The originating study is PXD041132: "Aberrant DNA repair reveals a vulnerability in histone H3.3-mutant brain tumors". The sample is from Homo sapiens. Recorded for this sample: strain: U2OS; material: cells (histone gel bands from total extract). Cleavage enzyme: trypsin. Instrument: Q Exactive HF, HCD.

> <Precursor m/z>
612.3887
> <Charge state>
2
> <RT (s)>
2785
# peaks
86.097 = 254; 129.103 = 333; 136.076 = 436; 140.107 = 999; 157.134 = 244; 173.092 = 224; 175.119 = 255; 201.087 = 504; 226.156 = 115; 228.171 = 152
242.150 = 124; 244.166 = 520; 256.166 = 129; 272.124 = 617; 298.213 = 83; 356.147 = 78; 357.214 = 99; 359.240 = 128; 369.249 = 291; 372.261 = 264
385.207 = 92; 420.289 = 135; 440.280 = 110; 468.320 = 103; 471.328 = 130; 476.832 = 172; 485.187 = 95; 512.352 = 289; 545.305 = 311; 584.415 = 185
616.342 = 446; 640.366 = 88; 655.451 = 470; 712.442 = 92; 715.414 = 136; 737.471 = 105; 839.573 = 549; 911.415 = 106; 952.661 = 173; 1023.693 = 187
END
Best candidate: AEAIK[Propionyl]ALVKPK
Confidence in the match: 90%
Also possible: -
Explained intensity: 63% | Backbone bonds with an ion: 8 of 10 | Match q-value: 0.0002
Peak identities: L/I immonium at 86.097, y1-H2O at 129.103, a2 at 173.092, b2 at 201.087, y2-H2O at 226.156, VK internal at 228.171, y2 at 244.166, K[Propionyl]A internal at 256.166, b3 at 272.124, IK[Propionyl] internal at 298.213, a4 at 357.214, AIK[Propionyl] internal at 369.249, y3 at 372.261, b4 at 385.207, y7++ at 420.289, y8-NH3++ at 468.320, y4 at 471.328, y8++ at 476.832, y9++ at 512.352, y5 at 584.415, b6 at 640.366, y6 at 655.451, y7 at 839.573, y8 at 952.661, y9 at 1023.693